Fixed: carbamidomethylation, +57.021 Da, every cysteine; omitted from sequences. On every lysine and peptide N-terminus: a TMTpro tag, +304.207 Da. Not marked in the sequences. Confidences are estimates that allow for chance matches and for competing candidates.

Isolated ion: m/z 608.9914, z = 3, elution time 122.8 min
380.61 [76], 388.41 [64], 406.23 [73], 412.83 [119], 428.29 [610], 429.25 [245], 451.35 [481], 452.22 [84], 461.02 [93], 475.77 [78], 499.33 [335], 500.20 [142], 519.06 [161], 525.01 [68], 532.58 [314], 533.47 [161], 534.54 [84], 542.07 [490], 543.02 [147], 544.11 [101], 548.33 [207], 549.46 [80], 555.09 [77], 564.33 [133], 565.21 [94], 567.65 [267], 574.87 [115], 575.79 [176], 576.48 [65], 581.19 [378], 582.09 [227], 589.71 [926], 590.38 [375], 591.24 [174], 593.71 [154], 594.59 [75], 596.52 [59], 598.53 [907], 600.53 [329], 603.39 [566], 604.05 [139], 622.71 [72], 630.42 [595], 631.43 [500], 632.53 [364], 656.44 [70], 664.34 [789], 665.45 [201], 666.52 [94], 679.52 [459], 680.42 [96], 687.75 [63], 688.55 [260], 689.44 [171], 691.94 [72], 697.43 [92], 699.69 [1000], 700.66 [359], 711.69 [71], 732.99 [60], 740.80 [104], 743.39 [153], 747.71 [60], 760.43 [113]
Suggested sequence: ENYLGNSLMAPVGR (confidence 90%)
Molecular formula: C73[13C]7H130N20[15N]2O24S
Theoretical neutral mass: 1823.9525 Da
Mass error: -0.0 ppm
Matched intensity: 35%
Cleavages seen: 5 of 13
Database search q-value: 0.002
Source protein: Multiple myeloma tumor-associated protein 2 (MMTAG2, Q9BU76)
Location: 28-41
Organism: Homo sapiens
Neutral mass: 1823.952 Da
Order not fixed by the main ion series: E1-N2, Y3-S7, P11-R14
Interpreted peaks:
- 406.23: a1
- 428.29: y4
- 429.25: y4 isotope
- 499.33: y5
- 500.20: y5 isotope
- 542.07: b7++
- 548.33: b2
- 549.46: b2 isotope
- 598.53: b8++
- 603.39: parent-H2O+++
- 630.42: y6
- 699.69: b10++
- 743.39: y7

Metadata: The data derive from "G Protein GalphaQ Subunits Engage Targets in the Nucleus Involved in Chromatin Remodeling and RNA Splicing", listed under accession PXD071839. The material is from Homo sapiens. Experimental condition: strain: HEK293A; material: cells; extract: streptavidin pulldown of biotinylated proteins; multiplexed conditions: Galphaq(Q209L)-TurboID, Galphaq(wild type)-TurboID, TurboID-CaaX control. Protease for the digest: trypsin. Measured on Orbitrap Fusion (CID). Fragment m/z values are accurate only to about 0.5.